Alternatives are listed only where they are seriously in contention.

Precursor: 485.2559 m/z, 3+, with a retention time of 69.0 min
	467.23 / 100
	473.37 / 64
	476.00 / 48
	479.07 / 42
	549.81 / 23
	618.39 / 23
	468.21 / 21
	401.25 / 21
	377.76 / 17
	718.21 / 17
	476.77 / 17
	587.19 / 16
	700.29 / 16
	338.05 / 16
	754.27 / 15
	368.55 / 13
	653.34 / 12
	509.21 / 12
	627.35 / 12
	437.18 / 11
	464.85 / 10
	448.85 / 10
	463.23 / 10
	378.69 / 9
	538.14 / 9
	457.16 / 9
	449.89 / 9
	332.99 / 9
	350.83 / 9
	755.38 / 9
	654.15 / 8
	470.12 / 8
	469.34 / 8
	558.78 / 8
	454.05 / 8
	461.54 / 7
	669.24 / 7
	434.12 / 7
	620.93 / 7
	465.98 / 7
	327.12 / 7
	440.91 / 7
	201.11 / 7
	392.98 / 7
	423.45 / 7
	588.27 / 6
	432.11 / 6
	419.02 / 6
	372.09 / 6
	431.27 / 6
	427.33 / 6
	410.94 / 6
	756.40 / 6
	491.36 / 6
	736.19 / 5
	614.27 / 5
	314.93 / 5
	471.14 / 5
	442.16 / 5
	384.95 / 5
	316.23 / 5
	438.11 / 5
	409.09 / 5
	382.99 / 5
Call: VTSVEAITDTVYR
Probability correct: 99%
PTMs: none
Molecular formula: C63H104N16O23
Calculated monoisotopic mass: 1452.7460 Da
Error: -0.1 ppm
Bonds covered: 8 of 12
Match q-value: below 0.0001
Neutral mass: 1452.746 Da
Order taken from the database: V1-T2, S3-E5, Y12-R13
Ion assignments: 338.05 [y2] | 437.18 [y3] | 538.14 [y4] | 653.34 [y5] | 327.12 [y5++] | 754.27 [y6] | 377.76 [y6++] | 434.12 [y7++] | 470.12 [y8++] | 627.35 [y11++] | 201.11 [b2] | 587.19 [b6] | 700.29 [b7] | 350.83 [b7++] | 401.25 [b8++] | 509.21 [b10++] | 558.78 [b11++] | 618.39 [y11-H2O++] | 549.81 [b11-H2O++] | 479.07 [precursor-H2O+++] | 588.27 [b6 iso1] | 755.38 [y6 iso1]

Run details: Sample organism: Escherichia coli. Sample conditions: method: C18 nanoLC, Orbitrap Fusion Lumos, positive mode, DDA CID. The sample was digested using trypsin. The spectra were recorded with CID fragmentation. MS2 resolution: low (0.5 m/z tolerance).